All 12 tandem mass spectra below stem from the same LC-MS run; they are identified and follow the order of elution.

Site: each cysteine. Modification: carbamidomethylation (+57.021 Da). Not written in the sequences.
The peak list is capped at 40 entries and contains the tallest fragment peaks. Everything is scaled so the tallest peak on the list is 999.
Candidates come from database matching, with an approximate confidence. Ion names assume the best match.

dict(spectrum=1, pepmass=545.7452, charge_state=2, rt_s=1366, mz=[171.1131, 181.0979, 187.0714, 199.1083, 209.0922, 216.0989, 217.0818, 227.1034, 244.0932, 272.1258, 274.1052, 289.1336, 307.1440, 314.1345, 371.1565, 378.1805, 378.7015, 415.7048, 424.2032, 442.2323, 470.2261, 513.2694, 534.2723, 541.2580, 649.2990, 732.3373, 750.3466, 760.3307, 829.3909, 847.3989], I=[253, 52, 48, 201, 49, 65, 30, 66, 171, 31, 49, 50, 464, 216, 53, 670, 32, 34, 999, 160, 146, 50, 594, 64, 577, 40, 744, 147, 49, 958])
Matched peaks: int(VA) 171.1131; int(PT-H2O) 181.0979; int(GE) 187.0714; int(PT) 199.1083; int(EP-H2O) 209.0922; a3 216.0989; int(TD) 217.0818; int(EP) 227.1034; b3 244.0932; int(DGV) 272.1258; int(TDG) 274.1052; y2-H2O 289.1336; y2 307.1440; int(PTD) 314.1345; int(PTDG) 371.1565; y3 378.1805; y8++ 424.2032; int(PTDGV) 470.2261; y5 534.2723; y6 649.2990; y7-H2O 732.3373; y7 750.3466; y8-H2O 829.3909; y8 847.3989
Shortlist:
#1 GGEPTDGVACK (99%)
Mods: only the fixed ones | Monoisotopic mass: 1089.4761 Da | Order not shown by the fragments: G1-E3, G7-V8, C10-K11

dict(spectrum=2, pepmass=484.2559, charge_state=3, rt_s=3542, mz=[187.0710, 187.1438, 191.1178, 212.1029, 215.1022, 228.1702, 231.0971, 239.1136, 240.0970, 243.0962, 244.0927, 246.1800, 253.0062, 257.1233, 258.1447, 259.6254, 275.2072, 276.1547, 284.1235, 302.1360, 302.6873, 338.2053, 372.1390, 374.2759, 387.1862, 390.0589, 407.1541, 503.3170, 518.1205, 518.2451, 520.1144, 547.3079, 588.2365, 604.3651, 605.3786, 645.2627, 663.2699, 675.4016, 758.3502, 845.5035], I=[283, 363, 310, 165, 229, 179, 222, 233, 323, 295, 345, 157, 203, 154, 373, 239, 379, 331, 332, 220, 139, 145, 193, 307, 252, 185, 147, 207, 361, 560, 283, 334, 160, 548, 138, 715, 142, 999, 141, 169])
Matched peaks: int(GE) 187.0710; int(VK) 228.1702; int(TE) 231.0971; b2-H2O 239.1136; b2-NH3 240.0970; int(GEG) 244.0927; b2 257.1233; y2 275.2072; int(ATE-H2O) 284.1235; int(ATE) 302.1360; y5++ 302.6873; y6++ 338.2053; y3 374.2759; int(YGEG) 407.1541; y4 503.3170; b5-H2O 588.2365; y5 604.3651; b6-H2O 645.2627; b6 663.2699; y6 675.4016; b7-H2O 758.3502; y8 845.5035
Shortlist:
#1 QQYGEGIATEVKK (99%)
Mods: none | Monoisotopic mass: 1449.7464 Da | Order not shown by the fragments: Y3-E5

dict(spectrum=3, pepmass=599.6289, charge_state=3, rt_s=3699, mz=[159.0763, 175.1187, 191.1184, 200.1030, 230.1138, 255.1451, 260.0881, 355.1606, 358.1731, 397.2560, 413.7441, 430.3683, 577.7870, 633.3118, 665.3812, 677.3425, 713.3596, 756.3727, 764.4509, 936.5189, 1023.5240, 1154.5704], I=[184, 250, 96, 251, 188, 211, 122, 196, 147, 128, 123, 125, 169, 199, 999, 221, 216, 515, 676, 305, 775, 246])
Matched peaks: int(SA) 159.0763; y1 175.1187; int(AQ) 200.1030; int(SAA) 230.1138; int(SGD) 260.0881; b4-H2O 355.1606; int(SAAQ) 358.1731; y10++ 577.7870; y11-NH3++ 633.3118; y5 665.3812; y12++ 677.3425; y14++ 756.3727; y6 764.4509; y9 1023.5240; y10 1154.5704
Shortlist:
#1 DGISAAQMSGDVPQHKR (99%)
Mods: none | Monoisotopic mass: 1795.8635 Da | Order not shown by the fragments: D1-I3, S4-A5, A6-Q7, S9-D11, P13-K16

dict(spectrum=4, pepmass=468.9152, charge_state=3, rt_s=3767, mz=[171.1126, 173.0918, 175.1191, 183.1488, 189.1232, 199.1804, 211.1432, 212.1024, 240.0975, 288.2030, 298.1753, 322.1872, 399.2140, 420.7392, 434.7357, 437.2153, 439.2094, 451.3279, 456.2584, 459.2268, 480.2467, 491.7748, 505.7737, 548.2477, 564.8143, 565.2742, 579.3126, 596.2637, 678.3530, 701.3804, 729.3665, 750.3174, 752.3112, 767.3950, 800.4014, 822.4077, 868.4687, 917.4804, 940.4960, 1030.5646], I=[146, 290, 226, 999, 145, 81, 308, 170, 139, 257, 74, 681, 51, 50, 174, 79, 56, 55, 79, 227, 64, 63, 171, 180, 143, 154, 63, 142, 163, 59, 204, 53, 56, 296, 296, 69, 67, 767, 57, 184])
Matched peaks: b2 173.0918; y1 175.1191; y2 288.2030; y8 917.4804; y9 1030.5646
Shortlist:
#1 TATTLEQTAAELR (90%)
Mods: none | Monoisotopic mass: 1403.7256 Da | Order not shown by the fragments: T1-A2, E6-E11

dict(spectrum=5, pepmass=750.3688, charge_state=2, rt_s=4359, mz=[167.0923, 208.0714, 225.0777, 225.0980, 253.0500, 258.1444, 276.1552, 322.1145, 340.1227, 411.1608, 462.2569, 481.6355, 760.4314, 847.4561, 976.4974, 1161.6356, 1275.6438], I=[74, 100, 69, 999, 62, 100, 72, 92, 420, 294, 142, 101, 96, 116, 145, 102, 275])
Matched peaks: b2 225.0980; y2-H2O 258.1444; y2 276.1552; b3-H2O 322.1145; b3 340.1227; b4 411.1608; y4 462.2569; y7 760.4314; y8 847.4561; y9 976.4974; y12 1275.6438
Shortlist:
#1 SHDALESNALSVEK (99%)
Mods: none | Monoisotopic mass: 1498.7264 Da | Order not shown by the fragments: S1-H2, N8-L10, S11-V12, E13-K14

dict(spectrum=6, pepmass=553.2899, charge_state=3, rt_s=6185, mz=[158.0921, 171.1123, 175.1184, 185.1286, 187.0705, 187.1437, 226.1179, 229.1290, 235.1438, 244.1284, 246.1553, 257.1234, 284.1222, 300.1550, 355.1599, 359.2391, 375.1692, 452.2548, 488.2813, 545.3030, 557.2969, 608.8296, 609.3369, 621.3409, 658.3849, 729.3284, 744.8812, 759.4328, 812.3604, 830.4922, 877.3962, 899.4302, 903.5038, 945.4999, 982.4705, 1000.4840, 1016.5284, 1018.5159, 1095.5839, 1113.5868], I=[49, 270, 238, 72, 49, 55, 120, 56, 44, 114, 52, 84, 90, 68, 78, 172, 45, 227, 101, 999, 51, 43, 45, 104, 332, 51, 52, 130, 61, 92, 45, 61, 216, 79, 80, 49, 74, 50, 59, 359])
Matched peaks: y1-NH3 158.0921; b2 171.1123; y1 175.1184; int(LA) 185.1286; int(AD) 187.0705; y2-NH3 229.1290; int(DK) 244.1284; y2 246.1553; int(PAD) 284.1222; int(LGE) 300.1550; int(PADA) 355.1599; y3 359.2391; int(MDK) 375.1692; y4 488.2813; y5 545.3030; y11++ 557.2969; y12++ 621.3409; y6 658.3849; y7 759.4328; b9 899.4302; y9 945.4999; b10-H2O 982.4705; y10 1016.5284; y11-H2O 1095.5839; y11 1113.5868
Shortlist:
#1 AVMDKPADATLGELAR (99%)
Mods: none | Monoisotopic mass: 1656.8505 Da | Order not shown by the fragments: A1-V2, M3-D4, D8-A9

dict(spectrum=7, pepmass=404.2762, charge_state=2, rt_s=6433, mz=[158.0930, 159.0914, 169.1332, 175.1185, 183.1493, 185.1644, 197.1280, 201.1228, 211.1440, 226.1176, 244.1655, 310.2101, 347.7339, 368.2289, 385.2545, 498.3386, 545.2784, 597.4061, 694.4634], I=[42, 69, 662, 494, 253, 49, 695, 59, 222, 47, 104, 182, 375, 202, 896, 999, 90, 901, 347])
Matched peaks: y1-NH3 158.0930; int(PV-CO) 169.1332; y1 175.1185; a2 183.1493; int(PV) 197.1280; b2 211.1440; b3 310.2101; y6++ 347.7339; y3-NH3 368.2289; y3 385.2545; y4 498.3386; y5 597.4061; y6 694.4634
Shortlist:
#1 LPVIPIR (90%)
#2 LPVLPLR (10%)
Mods: none | Monoisotopic mass: 806.5378 Da | Order not shown by the fragments: P5-I6

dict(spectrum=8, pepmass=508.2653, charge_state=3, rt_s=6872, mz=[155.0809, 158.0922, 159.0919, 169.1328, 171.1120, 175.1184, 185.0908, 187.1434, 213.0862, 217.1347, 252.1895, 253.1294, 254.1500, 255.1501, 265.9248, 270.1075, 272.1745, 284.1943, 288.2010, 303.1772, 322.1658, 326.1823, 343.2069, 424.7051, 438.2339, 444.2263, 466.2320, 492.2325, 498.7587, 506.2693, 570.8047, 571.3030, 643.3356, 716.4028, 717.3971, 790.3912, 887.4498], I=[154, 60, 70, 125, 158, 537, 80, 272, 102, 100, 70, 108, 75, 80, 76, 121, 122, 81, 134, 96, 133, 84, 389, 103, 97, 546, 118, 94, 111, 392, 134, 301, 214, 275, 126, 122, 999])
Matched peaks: int(GP) 155.0809; y1-NH3 158.0922; b2 171.1120; y1 175.1184; int(PD-CO) 185.0908; int(PD) 213.0862; int(GPV) 254.1500; int(PDG) 270.1075; y5++ 322.1658; y3-NH3 326.1823; y3 343.2069; y7++ 444.2263; y4 506.2693; y10++ 570.8047; y5 643.3356; y6 790.3912; y7 887.4498
Shortlist:
#1 GIPDGPVPFHYPAR (99%)
Mods: none | Monoisotopic mass: 1521.7728 Da | Order not shown by the fragments: G1-I2, P3-D4, G5-V7, P12-A13

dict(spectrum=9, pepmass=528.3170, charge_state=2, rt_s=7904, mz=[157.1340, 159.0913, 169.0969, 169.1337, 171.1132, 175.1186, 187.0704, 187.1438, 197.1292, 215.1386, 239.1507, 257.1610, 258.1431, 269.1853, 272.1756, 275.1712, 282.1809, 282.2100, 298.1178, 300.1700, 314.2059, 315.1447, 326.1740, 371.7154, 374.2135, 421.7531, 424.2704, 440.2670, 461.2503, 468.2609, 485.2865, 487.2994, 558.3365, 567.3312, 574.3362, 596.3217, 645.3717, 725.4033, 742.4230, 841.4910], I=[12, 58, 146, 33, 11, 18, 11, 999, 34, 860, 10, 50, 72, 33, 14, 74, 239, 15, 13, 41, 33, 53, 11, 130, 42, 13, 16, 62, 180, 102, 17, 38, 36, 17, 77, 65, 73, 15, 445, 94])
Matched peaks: imm(W) 159.0913; int(PA) 169.0969; a2 187.1438; b2-H2O 197.1292; b2 215.1386; y2-H2O 257.1610; y2-NH3 258.1431; int(LW-CO) 272.1756; y2 275.1712; int(PAL) 282.1809; int(LW) 300.1700; b3 314.2059; int(WQ) 315.1447; y6++ 371.7154; y3 461.2503; int(PALW) 468.2609; y4 574.3362; int(PALWQ) 596.3217; y5 645.3717; y6-NH3 725.4033; y6 742.4230; y7 841.4910
Shortlist:
#1 TLVPALWQK (99%)
Mods: none | Monoisotopic mass: 1054.6175 Da | Order not shown by the fragments: T1-L2, Q8-K9

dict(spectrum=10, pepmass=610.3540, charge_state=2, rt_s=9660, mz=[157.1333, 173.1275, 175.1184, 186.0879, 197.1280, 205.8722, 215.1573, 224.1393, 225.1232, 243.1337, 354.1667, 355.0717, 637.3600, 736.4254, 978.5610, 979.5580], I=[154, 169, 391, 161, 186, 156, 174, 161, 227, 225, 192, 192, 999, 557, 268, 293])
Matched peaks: y1 175.1184; b2-H2O 224.1393; b2-NH3 225.1232; int(LE) 243.1337; b3-NH3 354.1667; y5 637.3600; y6 736.4254; y8 978.5610; y8 iso1 979.5580
Shortlist:
#1 QLELVSLVYR (90%)
Mods: none | Monoisotopic mass: 1218.6972 Da | Order not shown by the fragments: Q1-L2, E3-L4, S6-Y9

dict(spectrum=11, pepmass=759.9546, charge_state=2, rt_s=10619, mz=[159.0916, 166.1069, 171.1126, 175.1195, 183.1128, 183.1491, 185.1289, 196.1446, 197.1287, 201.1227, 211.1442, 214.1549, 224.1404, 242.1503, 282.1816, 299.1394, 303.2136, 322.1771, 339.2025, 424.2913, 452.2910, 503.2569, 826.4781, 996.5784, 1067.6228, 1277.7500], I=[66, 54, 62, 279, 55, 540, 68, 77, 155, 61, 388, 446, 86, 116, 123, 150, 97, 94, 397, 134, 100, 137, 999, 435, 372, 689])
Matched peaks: int(GL) 171.1126; y1 175.1195; int(LP-CO) 183.1491; int(LA) 185.1289; int(LP) 211.1442; a2 214.1549; b2-H2O 224.1404; b2 242.1503; int(PLA) 282.1816; b3-NH3 322.1771; b3 339.2025; a4 424.2913; b4 452.2910; y5 503.2569; y8 826.4781; y10 996.5784; y11 1067.6228; y13 1277.7500
Shortlist:
#1 QLPLAGLPLIGAAER (99%)
Mods: none | Monoisotopic mass: 1517.8930 Da | Order not shown by the fragments: Q1-L2, G6-L7, P8-I10, G11-E14

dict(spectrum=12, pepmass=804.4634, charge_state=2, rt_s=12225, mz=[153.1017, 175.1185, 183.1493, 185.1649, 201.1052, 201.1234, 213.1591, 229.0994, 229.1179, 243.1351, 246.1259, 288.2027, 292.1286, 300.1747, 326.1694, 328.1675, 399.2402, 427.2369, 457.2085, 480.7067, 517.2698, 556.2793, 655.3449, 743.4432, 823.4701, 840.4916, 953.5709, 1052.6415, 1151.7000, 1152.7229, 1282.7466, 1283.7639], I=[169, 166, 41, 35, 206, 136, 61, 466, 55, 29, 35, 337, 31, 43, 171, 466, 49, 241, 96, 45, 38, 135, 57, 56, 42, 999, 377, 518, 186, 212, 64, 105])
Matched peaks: y1 175.1185; int(VL-CO) 185.1649; int(PM-CO) 201.1052; a2 201.1234; int(VL) 213.1591; int(PM) 229.0994; b2 229.1179; y2 288.2027; b3 326.1694; int(PMV) 328.1675; int(PMVV) 427.2369; b4 457.2085; y4 517.2698; b5 556.2793; b6 655.3449; y6 743.4432; y7-NH3 823.4701; y7 840.4916; y8 953.5709; y9 1052.6415; y10 1151.7000; y11 1282.7466
Shortlist:
#1 DLPMVVLPLLNDLR (99%)
Mods: none | Monoisotopic mass: 1606.9116 Da | Order not shown by the fragments: D1-L2, N11-D12

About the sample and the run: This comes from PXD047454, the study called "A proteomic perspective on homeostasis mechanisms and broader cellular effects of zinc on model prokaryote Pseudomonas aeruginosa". Sample: Pseudomonas aeruginosa PAO1. Cell pellets lysed in HEPES/SDS, benzonase, DTT/iodoacetamide, magnetic bead (SP3-like) clean-up, trypsin digestion; C18 nanoLC 240-min gradient on Q Exactive, DDA top10 and DIA 24 m/z windows. Experimental condition: material: cells; medium: M9 minimal medium; time: 16 h (mid-log phase). The proteins underwent trypsin digestion. Spectra from Q Exactive.